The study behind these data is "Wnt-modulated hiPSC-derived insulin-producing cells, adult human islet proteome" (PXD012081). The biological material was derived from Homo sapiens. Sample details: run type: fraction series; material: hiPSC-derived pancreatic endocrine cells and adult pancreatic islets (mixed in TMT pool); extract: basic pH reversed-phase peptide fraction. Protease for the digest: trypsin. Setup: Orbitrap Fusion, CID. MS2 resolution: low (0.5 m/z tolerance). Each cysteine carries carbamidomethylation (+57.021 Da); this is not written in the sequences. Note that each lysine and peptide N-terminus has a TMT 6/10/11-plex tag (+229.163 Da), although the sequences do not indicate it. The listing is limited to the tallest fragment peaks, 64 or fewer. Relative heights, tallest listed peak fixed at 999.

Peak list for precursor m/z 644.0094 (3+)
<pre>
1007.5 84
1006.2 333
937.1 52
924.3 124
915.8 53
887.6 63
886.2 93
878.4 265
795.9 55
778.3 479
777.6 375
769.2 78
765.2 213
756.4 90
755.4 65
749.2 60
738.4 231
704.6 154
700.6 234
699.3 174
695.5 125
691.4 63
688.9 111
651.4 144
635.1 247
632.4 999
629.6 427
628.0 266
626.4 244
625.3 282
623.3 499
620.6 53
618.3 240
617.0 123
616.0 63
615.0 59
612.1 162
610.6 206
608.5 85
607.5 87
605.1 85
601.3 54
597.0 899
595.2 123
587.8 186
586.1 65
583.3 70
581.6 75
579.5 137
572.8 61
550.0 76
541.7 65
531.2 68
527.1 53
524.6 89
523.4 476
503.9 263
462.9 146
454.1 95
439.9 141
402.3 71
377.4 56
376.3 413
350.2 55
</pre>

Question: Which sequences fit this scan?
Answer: {"TGETM[+15.9949]IQWSQFK": "99%"}

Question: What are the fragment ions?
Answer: y1 = 376.3, y1 iso1 = 377.4, b6^2 = 439.9, y5^2 = 462.9, b7^2 = 503.9, y2 = 523.4, y2 iso1 = 524.6, y6^2 = 527.1, y7^2 = 583.3, b8-18^2 = 587.8, b8^2 = 597.0, b4 = 618.3, y3 = 651.4, b10-18^2 = 695.5, b10^2 = 704.6, y4 = 738.4, b5 = 765.2, b11^2 = 778.3, b6 = 878.4, y5 = 924.3, b7 = 1006.2

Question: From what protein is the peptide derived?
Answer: Serine/threonine-protein phosphatase 4 regulatory subunit 2 (PPP4R2, Q9NY27), residues 35 to 46.

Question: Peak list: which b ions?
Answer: b4, b5, b6, b7, b8, b10 and b11.

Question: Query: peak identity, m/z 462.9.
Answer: The peak at m/z 462.9 is y5^2: the last 5 residues (WSQFK), charge 2+.

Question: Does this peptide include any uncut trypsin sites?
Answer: Missed cleavages: none.